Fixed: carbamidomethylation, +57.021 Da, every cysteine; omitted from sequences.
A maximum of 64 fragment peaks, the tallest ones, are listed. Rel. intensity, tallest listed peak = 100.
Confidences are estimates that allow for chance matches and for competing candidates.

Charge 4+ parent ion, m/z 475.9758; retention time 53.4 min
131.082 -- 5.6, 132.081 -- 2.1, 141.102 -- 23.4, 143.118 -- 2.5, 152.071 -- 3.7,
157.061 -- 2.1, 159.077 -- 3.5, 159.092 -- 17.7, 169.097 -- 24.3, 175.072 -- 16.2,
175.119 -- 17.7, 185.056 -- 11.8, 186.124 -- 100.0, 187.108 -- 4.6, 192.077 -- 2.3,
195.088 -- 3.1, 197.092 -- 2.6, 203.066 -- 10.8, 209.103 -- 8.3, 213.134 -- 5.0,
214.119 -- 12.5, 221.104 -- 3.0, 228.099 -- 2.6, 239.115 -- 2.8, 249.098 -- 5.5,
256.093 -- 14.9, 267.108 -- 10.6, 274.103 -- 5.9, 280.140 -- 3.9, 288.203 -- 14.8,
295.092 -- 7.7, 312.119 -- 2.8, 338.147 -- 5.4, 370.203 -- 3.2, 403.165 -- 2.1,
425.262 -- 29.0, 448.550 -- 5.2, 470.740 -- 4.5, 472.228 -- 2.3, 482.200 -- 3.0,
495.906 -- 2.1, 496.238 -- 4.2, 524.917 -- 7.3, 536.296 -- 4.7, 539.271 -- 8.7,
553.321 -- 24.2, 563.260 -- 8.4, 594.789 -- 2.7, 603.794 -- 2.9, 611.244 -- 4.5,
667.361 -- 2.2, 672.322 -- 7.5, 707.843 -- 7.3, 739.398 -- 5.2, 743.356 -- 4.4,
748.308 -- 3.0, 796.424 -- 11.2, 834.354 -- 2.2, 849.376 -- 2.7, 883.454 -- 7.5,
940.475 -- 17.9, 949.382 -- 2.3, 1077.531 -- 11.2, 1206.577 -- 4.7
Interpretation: NVDSAAHEHGSGWQHLR (prob. 99%)
Formula: C80H117N29O26; Monoisotopic mass: 1899.8725 Da; Mass error: +0.9 ppm; Share of listed intensity explained: 82%; Bonds covered: 15 of 16; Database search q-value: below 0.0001; Protein match: Uncharacterized protein (LtaPh_3633600, A0A640L0U1); Residues: 65-81; Taxon: Leishmania tarentolae; Neutral mass: 1899.874 Da
Identified fragments: 131.082 -> internal SA-CO, 159.077 -> internal SA, 159.092 -> W immonium, 175.072 -> internal DS-CO, 175.119 -> y1, 185.056 -> internal DS-H2O, 186.124 -> a2, 195.088 -> internal HG, 197.092 -> b2-NH3, 203.066 -> internal DS, 209.103 -> internal AH, 213.134 -> y3++, 214.119 -> b2, 239.115 -> internal HE-CO, 249.098 -> internal HE-H2O, 256.093 -> internal DSA-H2O, 267.108 -> internal HE, 274.103 -> internal DSA, 280.140 -> internal AAH, 288.203 -> y2, 312.119 -> b3-NH3, 338.147 -> internal AHE, 370.203 -> y5++, 425.262 -> y3, 448.550 -> y11+++, 470.740 -> y8++, 472.228 -> y12+++, 495.906 -> y13+++, 524.917 -> y14+++, 536.296 -> y4-NH3, 539.271 -> y9++, 553.321 -> y4, 563.260 -> y15+++, 594.789 -> y10-H2O++, 603.794 -> y10++, 672.322 -> y11++, 707.843 -> y12++, 739.398 -> y5, 743.356 -> y13++, 796.424 -> y6, 883.454 -> y7, 940.475 -> y8, 1077.531 -> y9, 1206.577 -> y10

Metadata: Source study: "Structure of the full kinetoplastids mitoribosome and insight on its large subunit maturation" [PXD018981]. Organisms in this study: Leishmania tarentolae and Trypanosoma cruzi cruzi. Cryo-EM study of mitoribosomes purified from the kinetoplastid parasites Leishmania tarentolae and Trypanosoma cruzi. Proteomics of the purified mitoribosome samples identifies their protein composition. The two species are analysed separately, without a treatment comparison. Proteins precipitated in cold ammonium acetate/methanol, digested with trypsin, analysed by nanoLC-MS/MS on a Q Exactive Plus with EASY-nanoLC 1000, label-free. The proteins had been digested by trypsin.